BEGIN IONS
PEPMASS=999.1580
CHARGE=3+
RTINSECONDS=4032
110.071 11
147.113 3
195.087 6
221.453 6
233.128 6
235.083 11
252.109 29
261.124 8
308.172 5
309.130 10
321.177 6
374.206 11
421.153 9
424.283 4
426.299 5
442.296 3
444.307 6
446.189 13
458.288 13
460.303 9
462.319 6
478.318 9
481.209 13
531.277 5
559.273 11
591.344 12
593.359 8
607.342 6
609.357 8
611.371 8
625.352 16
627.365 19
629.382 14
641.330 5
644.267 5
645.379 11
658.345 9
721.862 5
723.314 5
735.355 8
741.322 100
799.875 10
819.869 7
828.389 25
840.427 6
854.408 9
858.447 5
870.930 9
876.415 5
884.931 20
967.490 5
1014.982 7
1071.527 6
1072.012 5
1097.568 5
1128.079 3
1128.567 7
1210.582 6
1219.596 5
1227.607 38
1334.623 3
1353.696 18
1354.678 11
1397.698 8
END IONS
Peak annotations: {"147.113": "y1 +K", "321.177": "y3 +SS", "481.209": "y4 +C[+57.0215]", "644.267": "y5 +Y", "741.322": "y6 +P", "854.408": "y7 +I", "967.490": "y8 +L", "1227.607": "y10 +PY", "1397.698": "y12 +GI", "252.109": "b2 +NH", "309.130": "b3 +G", "446.189": "b4 +H", "559.273": "b5 +I", "658.345": "b6 +V", "858.447": "b8 +TV", "735.355": "b14²⁺", "799.875": "b15²⁺ +E", "828.389": "b16²⁺ +G", "884.931": "b17²⁺ +I", "1014.982": "b19²⁺ +PY", "1071.527": "b20²⁺ +L", "1128.079": "b21²⁺ +I", "723.314": "y6-H2O", "1210.582": "y10-NH3", "235.083": "b2-NH3", "819.869": "b16-NH3²⁺", "876.415": "b17-NH3²⁺", "531.277": "a5", "195.087": "HG internal", "233.128": "PY-CO internal", "261.124": "PY internal", "308.172": "GHI internal", "374.206": "IPY internal", "421.153": "PYC[+57.0215] internal", "110.071": "imm. H"}
Putative peptide: NHGHIVTVASVC[+57.0215]GHEGIPYLIPYC[+57.0215]SSK [confident, 99%]
Modified residues: carbamidomethylation on C12 and carbamidomethylation on C24
Formula: C132H203N37O39S2
Theoretical neutral mass: 2994.4480 Da
Precursor mass error: +1.4 ppm
Protein: 17-beta-hydroxysteroid dehydrogenase 13 (HSD17B13, Q7Z5P4)
Location: 163-189
Organism: Homo sapiens
Neutral mass: 2994.452 Da

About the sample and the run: Species: Homo sapiens. Conditions of this sample: material: liver tissue; method: LC-MS/MS, Q Exactive HF. Proteins were cut into peptides with trypsin. Method used for fragmentation: HCD.